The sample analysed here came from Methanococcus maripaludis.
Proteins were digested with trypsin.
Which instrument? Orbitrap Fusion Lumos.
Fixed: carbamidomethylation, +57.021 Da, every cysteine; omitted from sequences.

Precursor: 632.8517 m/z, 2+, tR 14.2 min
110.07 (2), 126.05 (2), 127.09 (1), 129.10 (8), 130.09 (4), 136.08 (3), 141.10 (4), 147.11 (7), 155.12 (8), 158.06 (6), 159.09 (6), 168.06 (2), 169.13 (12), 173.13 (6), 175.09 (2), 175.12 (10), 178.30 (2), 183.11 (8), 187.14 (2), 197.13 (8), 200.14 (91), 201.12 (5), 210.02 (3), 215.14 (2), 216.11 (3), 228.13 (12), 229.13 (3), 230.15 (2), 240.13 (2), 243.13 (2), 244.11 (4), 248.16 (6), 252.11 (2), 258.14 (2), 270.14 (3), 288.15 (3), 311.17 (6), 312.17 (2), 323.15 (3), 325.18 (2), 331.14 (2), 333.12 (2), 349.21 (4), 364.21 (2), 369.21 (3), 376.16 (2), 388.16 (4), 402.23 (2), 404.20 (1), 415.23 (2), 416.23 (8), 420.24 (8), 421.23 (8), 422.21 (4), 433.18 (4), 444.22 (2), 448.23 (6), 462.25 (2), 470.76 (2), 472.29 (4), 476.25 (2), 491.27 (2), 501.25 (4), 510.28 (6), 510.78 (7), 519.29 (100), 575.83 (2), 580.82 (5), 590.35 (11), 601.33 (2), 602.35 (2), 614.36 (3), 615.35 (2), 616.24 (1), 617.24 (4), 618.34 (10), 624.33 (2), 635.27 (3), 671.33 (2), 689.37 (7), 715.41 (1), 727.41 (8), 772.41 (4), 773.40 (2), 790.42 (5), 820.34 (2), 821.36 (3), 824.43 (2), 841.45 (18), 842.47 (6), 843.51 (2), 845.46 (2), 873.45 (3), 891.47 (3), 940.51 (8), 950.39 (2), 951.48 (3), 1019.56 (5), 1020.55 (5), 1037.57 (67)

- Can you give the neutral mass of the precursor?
  From (m/z − 1.00728) × 2 we get 1263.689 Da.

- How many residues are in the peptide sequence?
  Residue count: 12.

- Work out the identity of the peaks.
  147.11 = y1 +K, 248.16 = y2 +T, 349.21 = y3 +T, 420.24 = y4 +A, 590.35 = y6 +AV, 727.41 = y7 +H, 364.21 = y7^2, 841.45 = y8 +N, 421.23 = y8^2, 940.51 = y9 +V, 470.76 = y9^2, 1037.57 = y10 +P, 519.29 = y10^2, 575.83 = y11^2 +I, 228.13 = b2 +NI, 325.18 = b3 +P, 845.46 = b8, 129.10 = y1-H2O, 130.09 = y1-NH3, 230.15 = y2-H2O, 402.23 = y4-H2O, 824.43 = y8-NH3, 462.25 = y9-NH3^2, 1019.56 = y10-H2O, 1020.55 = y10-NH3, 510.28 = y10-H2O^2, 510.78 = y10-NH3^2, 200.14 = a2, 624.33 = parent-NH3^2, 169.13 = PV-CO internal, 197.13 = PV internal, 252.11 = NH internal, 311.17 = PVN internal, 323.15 = NHA internal, 422.21 = VNHA internal, 448.23 = PVNH internal, 618.34 = PVNHAV internal, 110.07 = imm. H

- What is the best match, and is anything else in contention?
  NIPVNHAVATTK
Posterior probability: 99%

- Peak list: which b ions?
  b2, b3 and b8.